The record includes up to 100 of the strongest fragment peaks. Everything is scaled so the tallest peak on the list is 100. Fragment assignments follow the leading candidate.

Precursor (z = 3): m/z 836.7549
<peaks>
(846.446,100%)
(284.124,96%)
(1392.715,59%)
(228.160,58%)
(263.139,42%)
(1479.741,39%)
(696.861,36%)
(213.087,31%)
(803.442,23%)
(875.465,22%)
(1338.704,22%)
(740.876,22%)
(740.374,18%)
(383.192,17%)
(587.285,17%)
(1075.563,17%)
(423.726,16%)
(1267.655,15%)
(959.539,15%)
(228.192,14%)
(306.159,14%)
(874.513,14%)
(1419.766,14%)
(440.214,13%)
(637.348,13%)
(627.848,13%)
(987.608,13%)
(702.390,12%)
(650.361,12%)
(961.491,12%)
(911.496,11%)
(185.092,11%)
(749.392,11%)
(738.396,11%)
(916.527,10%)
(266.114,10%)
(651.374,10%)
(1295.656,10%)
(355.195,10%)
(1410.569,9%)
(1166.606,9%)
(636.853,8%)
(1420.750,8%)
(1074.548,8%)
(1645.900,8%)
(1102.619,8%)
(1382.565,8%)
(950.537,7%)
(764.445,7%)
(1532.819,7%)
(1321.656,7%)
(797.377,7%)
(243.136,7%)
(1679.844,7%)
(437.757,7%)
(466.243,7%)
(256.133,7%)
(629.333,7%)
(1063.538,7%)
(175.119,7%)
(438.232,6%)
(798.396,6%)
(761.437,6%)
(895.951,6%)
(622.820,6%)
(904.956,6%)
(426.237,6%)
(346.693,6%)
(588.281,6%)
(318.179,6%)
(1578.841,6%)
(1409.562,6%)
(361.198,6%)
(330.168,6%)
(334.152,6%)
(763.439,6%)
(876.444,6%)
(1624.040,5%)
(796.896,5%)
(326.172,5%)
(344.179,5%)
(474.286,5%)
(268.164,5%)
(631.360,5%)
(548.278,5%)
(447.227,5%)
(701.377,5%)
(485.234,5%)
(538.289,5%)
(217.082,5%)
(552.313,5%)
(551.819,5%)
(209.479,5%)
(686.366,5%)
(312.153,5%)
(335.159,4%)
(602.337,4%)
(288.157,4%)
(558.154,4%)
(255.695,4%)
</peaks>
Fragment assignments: 175.119 = y1 +R, 361.198 = y2 +W, 474.286 = y3 +L, 637.348 = y4 +Y, 738.396 = y5 +T, 875.465 = y6 +H, 438.232 = y6++, 1075.563 = y8 +SI, 538.289 = y8++, 1295.656 = y10 +GY, 1392.715 = y11 +P, 696.861 = y11++, 1479.741 = y12 +S, 740.374 = y12++, 1679.844 = y14 +TV, 904.956 = y15++ +E, 961.491 = y16++ +L, 1063.538 = y18++ +GF, 213.087 = b2 +DP, 284.124 = b3 +A, 383.192 = b4 +V, 440.214 = b5 +G, 587.285 = b6 +F, 1074.548 = b20++, 895.951 = y15-H2O++, 266.114 = b3-H2O, 185.092 = a2, 256.133 = a3, 288.157 = int TVS, 312.153 = int ETV-H2O, 330.168 = int ETV, 447.227 = int GFLE, 740.876 = y12++ M+1
Top candidate: DPAVGFLETVSPGYSIHTYLWR
Posterior probability: 0.99
Not ruled out: none in contention
Modified residues: none | Formula: C118H170N28O33 | Share of listed intensity explained: 43% | Cleavages seen: 17 of 21 | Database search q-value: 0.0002 | Source protein: Glucosylceramidase (GBA1, F6WDY8) | Residues: 565-586 | Taxon: Equus caballus | Order not fixed by the main ion series: D1-P2, T9-V10, G13-Y14, S15-I16

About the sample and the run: This one is from Equus caballus. Sample conditions: material: spermatozoa (semen pellet). Proteins were digested with trypsin. MS2 spectra: HCD, acquired on Q Exactive HF.